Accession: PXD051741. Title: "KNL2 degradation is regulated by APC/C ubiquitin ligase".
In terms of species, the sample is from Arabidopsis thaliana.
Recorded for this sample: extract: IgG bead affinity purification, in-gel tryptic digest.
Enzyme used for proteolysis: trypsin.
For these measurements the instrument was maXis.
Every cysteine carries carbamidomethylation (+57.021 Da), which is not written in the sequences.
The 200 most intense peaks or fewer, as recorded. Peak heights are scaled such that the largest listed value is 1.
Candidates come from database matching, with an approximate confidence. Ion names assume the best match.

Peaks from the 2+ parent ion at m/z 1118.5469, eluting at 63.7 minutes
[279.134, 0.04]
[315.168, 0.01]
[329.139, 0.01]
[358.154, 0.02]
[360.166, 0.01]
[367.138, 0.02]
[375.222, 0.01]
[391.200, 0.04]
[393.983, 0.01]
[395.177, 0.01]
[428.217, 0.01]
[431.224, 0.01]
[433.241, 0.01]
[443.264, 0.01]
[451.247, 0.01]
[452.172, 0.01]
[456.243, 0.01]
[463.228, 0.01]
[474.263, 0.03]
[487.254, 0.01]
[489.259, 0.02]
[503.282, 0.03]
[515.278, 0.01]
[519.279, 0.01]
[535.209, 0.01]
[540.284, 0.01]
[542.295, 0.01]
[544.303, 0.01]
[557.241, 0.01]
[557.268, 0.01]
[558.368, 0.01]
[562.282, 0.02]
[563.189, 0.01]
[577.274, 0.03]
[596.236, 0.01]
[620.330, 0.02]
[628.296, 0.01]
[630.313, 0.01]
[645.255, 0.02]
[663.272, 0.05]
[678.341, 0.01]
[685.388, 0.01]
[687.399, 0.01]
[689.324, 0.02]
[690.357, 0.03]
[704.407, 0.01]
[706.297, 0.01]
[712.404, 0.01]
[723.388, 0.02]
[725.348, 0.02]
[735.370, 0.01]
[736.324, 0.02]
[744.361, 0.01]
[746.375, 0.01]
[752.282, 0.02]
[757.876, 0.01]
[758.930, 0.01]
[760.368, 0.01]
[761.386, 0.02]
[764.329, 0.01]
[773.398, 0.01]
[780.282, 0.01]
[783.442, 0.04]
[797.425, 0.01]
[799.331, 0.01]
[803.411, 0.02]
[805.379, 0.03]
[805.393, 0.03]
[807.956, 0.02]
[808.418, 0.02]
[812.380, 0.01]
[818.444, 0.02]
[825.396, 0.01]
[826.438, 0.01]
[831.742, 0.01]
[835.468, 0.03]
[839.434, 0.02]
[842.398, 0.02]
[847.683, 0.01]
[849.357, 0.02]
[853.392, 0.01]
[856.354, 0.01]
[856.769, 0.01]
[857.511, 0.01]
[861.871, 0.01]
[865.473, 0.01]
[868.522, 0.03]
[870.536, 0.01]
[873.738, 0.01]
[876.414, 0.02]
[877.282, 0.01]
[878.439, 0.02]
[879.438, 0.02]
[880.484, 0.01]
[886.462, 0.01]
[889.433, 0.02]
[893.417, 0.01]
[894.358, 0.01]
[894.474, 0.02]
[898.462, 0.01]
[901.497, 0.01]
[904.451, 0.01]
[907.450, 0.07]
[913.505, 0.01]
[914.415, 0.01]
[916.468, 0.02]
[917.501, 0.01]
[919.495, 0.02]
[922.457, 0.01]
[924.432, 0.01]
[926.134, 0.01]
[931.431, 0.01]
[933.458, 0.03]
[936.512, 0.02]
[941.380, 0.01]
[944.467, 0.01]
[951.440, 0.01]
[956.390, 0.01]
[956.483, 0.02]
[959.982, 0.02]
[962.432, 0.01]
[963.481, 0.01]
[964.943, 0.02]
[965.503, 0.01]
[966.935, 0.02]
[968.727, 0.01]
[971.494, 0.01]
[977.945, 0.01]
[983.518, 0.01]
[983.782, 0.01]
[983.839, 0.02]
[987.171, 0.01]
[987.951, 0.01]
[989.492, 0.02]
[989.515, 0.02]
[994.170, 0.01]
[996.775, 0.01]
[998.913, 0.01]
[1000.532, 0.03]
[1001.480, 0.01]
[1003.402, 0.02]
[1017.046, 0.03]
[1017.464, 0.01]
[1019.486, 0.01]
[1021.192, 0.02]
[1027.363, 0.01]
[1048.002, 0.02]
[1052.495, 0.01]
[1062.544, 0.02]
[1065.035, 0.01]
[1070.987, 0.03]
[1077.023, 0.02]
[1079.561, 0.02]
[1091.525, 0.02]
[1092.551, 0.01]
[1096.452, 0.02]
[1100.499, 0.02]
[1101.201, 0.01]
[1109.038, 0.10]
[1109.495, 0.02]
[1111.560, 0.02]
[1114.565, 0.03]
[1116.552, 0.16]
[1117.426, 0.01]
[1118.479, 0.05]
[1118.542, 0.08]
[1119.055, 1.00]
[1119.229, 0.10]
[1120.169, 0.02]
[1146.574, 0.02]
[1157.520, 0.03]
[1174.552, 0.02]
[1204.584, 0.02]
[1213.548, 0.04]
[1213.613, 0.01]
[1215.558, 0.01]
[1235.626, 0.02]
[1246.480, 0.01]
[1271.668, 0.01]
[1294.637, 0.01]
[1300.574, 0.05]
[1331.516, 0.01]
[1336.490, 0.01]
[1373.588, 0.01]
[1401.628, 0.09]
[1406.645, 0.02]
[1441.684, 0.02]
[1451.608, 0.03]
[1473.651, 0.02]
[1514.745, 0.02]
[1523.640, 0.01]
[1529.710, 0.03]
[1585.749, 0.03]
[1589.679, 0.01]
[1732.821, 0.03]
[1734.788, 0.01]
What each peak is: y4 at 433.241 | y5 +E at 562.282 | y6 +Y at 725.348 | y11 at 1213.548 | y12 +S at 1300.574 | y13 +T at 1401.628 | y15 +AL at 1585.749 | y16 +F at 1732.821 | b3 +YNL at 391.200 | b7 at 835.468 | b8 +T at 936.512 | y18-NH3++ at 971.494 | b4-NH3 at 487.254 | b7-NH3 at 818.444 | b8-NH3 at 919.495 | p++ at 1118.542
Candidate peptides:
* YNLLFALTSGGPYNYEGTQK - 90%
Molecular formula: C103H150N24O32; Mass error: -2.5 ppm; Backbone bonds with an ion: 9 of 19